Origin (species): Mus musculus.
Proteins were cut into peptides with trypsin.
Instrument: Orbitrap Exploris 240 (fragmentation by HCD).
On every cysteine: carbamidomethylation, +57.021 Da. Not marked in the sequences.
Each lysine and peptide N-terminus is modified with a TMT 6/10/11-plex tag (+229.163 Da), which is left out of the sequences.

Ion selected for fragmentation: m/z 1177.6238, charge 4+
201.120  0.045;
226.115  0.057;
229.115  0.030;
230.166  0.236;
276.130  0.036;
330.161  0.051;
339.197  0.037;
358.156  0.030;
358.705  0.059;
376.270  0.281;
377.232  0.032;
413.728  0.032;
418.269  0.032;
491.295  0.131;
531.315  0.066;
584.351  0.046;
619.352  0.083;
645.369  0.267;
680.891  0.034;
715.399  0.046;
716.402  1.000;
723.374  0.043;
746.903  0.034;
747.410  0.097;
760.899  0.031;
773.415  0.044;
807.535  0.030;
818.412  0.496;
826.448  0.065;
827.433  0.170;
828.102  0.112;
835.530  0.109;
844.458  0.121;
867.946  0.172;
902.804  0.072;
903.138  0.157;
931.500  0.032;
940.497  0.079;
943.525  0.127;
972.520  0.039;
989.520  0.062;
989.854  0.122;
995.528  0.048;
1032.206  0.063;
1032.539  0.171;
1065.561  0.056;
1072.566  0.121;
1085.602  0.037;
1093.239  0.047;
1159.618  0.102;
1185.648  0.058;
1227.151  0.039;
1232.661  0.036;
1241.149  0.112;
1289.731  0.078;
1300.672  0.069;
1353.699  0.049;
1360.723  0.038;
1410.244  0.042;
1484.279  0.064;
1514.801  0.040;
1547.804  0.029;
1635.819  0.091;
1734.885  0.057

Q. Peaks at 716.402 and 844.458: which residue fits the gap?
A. A difference of 128.056 is observed; it matches glutamine (Q), residue mass 128.059.

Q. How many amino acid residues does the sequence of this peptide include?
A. The peptide is 32 residues long.

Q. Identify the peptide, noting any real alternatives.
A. {"FTKPELDACDVPEKYPQLFQVTLDIEVQPQDK": 0.99}

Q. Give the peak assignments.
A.
201.120	int(VT)
226.115	int(PQ)
229.115	int(LD)
230.166	cleaved tag
276.130	int(FQ)
330.161	int(TLD)
339.197	int(PQL)
358.156	int(ELD)
358.705	y4²⁺
376.270	y1
377.232	b1
413.728	y5-H2O²⁺
418.269	b3²⁺
491.295	y2
531.315	b5²⁺
584.351	int(KPE)
619.352	y3
645.369	b7²⁺
680.891	b8²⁺
716.402	y4
747.410	int(PEKY)
760.899	b9²⁺
773.415	b14³⁺
807.535	a3
818.412	b10²⁺
826.448	y5-H2O
827.433	y5-NH3
835.530	b3
844.458	y5
867.946	b11²⁺
902.804	b17³⁺
903.138	b17³⁺ iso1
940.497	b18³⁺
943.525	y6
972.520	int(PEKYPQ)
989.520	b19³⁺
989.854	b19³⁺ iso1
1032.206	b20³⁺
1032.539	b20³⁺ iso1
1065.561	y16²⁺
1072.566	y7
1159.618	b14²⁺
1185.648	y8
1241.149	b15²⁺
1289.731	b7
1300.672	y9
1353.699	b17²⁺
1410.244	b18²⁺
1514.801	y11
1547.804	b20²⁺
1635.819	b10
1734.885	b11

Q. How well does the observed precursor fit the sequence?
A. By calculation the m/z is 1177.6405, which means an error of -14.2 ppm.

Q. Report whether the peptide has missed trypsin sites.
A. missed=1; after K14.

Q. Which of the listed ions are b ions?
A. b1, b3, b5, b7, b8, b9, b10, b11, b14, b15, b17, b18, b19 and b20.